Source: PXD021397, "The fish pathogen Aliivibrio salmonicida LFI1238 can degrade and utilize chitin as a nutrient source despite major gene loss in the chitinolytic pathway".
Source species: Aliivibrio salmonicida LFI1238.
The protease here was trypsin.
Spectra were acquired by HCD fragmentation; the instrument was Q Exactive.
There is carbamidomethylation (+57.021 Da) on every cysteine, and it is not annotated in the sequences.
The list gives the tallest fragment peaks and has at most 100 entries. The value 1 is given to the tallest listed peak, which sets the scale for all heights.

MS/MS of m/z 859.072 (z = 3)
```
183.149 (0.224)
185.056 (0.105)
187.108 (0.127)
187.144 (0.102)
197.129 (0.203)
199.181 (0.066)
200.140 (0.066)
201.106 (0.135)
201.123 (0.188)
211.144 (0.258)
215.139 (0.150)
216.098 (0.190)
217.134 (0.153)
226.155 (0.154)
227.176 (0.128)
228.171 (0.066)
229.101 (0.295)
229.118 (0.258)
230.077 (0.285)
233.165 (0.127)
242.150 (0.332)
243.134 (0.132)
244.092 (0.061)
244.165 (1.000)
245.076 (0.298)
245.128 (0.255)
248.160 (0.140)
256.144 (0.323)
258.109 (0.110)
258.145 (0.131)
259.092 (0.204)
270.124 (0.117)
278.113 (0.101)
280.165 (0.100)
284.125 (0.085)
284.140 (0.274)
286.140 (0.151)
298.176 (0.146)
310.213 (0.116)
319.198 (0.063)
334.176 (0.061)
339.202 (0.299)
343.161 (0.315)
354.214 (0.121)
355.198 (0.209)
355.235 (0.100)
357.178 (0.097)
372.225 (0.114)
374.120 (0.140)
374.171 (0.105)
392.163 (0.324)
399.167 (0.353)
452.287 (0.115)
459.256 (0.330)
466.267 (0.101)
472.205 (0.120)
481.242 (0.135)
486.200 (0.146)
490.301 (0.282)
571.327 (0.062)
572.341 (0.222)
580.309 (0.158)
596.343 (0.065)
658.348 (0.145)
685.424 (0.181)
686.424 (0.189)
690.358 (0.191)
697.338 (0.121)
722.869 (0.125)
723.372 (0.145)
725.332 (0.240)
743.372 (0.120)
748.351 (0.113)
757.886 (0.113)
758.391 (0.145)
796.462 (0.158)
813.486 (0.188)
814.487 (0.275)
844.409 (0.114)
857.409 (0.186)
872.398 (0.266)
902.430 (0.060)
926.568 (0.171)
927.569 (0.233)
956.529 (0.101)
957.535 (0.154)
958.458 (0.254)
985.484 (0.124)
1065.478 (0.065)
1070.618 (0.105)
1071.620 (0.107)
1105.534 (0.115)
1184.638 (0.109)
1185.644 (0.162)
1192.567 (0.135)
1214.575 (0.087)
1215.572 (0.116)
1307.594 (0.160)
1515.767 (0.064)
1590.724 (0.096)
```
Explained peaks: a2 (201.106), b2 (229.101), y2 (248.160), y3 (319.198), b3 (392.163), y4 (466.267), y5 (580.309), a6 (697.338), b6 (725.332), y6 (743.372), a7 (844.409), y7 (857.409), b7 (872.398), y8 (958.458), b8 (985.484), y9 (1105.534), y10 (1192.567), y11 (1307.594), y13 (1590.724)
Proposed peptides: {"PMYLGYFIPWDSFTNYNFATK": "99%"}
Formula: C126H167N25O32S
Calculated monoisotopic mass: 2574.1930 Da
Explained intensity: 19%
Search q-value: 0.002
From protein: Putative outer membrane protein (VSAL_I0165, B6EPC2)
Protein positions: 230-250
Termini: one end was not made by the enzyme
Order not fixed by the main ion series: P1-M2, L4-Y6, P9-W10, T20-K21